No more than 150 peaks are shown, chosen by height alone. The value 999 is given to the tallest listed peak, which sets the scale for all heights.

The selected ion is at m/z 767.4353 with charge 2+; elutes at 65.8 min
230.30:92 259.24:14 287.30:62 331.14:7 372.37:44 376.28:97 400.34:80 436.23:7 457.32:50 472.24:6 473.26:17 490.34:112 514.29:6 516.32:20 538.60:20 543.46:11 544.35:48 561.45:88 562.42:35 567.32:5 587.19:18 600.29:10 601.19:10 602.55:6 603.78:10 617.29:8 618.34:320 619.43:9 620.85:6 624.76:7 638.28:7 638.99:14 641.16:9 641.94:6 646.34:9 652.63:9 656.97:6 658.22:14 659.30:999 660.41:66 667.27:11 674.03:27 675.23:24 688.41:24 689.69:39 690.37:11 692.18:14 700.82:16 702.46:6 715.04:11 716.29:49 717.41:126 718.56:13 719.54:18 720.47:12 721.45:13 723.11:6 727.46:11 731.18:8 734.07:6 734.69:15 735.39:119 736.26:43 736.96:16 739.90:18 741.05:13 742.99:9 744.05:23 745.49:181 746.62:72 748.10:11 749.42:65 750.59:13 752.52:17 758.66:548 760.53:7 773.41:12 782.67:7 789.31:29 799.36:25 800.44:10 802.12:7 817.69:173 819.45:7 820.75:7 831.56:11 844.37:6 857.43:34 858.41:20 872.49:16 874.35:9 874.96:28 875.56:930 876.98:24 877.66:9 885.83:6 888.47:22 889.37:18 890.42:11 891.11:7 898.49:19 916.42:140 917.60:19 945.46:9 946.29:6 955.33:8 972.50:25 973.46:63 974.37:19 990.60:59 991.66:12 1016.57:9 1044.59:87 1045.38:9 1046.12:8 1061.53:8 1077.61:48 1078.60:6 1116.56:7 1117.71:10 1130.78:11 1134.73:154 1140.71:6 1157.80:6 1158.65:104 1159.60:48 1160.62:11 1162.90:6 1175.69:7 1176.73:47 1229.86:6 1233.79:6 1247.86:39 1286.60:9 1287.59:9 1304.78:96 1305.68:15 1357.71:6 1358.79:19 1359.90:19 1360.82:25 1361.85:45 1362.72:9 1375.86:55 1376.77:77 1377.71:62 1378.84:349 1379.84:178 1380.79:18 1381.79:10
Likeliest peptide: [+229.1629]-GLGSDGTVGANK[+229.1629]
Probability correct: 0.85
Runners-up: [+229.1629]-GIGSDGTVGANK[+229.1629] (0.10)
The I/L forms fit the peaks equally well.
Formula: C59[13C]8H114N16[15N]2O22 | Error: -0.2 ppm | Backbone bonds with an ion: 11 of 11 | Observed mass: 1532.856 Da | Residues the ladder does not order: none
Ion assignments (top candidate):
ion	m/z
b5	659.30
y7	875.56
parent-H2O²⁺	758.66
y4	618.34
b7	817.69
y10	1134.73
b8	916.42
y5	717.41
y2	490.34
b11	1158.65
y1	376.28
y3	561.45
b10	1044.59
b2	400.34
b5 iso1	660.41
b1	287.30
y8	990.60
b3	457.32
b6	716.29
y9	1077.61
b11 iso1	1159.60
a2	372.37
y11	1247.86
y3 iso1	562.42
y7-H2O	857.43
b7-H2O	799.36
y8-H2O	972.50
a6	688.41
a8	888.47
y7-H2O iso1	858.41
b8 iso1	917.60
y5 iso1	718.56
y8 iso1	991.66
b7-H2O iso1	800.44
y4 iso1	619.43
y9 iso1	1078.60

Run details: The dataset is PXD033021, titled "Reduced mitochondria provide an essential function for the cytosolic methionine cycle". Sample source (organism): Paratrimastix pyriformis. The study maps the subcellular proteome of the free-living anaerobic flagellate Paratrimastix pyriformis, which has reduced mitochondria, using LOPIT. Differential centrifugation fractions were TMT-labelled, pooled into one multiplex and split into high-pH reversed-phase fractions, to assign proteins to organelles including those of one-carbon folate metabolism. Sample conditions: material: cells; tmt channels: differential centrifugation subcellular fractions (LOPIT). Enzymatic digestion was performed using trypsin. Fragmentation by CID; spectra measured on Orbitrap Fusion. Fragment tolerance: 0.5 m/z.